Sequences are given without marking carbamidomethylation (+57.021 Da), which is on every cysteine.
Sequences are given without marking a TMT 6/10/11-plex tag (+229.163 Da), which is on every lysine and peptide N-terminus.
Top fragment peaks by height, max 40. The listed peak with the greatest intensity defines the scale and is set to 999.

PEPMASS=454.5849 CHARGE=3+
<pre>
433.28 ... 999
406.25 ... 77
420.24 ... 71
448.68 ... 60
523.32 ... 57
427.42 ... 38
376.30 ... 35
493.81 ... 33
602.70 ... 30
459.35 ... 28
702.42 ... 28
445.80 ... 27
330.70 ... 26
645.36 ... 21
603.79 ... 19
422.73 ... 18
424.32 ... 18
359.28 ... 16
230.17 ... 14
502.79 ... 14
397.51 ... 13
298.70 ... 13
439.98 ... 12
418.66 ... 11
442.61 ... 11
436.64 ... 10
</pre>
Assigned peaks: y1 +K (376.30) | y2 +M(+15.99) (523.32) | y3²⁺ +H (330.70) | b3 +TWQ (645.36) | b4 +G (702.42) | b5²⁺ +H (420.24) | b6²⁺ +M(+15.99) (493.81) | p-H2O³⁺ (448.68)
Best hit: TWQGHM(+15.99)K
Reliability: very strong, 99%
PTMs: oxidation on M6 | Theoretical neutral mass: 1360.7327 Da | Explained intensity: 19% | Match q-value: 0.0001 | Source protein: YLP motif-containing protein 1 (YLPM1, P49750) | Location: 484-490 | Taxon: Homo sapiens | Measured neutral mass: 1360.733 Da

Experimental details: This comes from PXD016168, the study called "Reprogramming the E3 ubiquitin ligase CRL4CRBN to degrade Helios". The material is from Homo sapiens. Sample details: run type: fraction series; strain: Jurkat; material: cells; health: T-cell acute lymphoblastic leukemia cell line; time: 4 hours; tmt channels: vehicle (DMSO) x3, ALV1 1 µM, ALV2 1 µM; fraction: 8. Proteolysis was carried out with trypsin. Data were collected with CID fragmentation on Orbitrap Fusion Lumos. Fragments were measured at unit resolution, so match them within 0.5 m/z.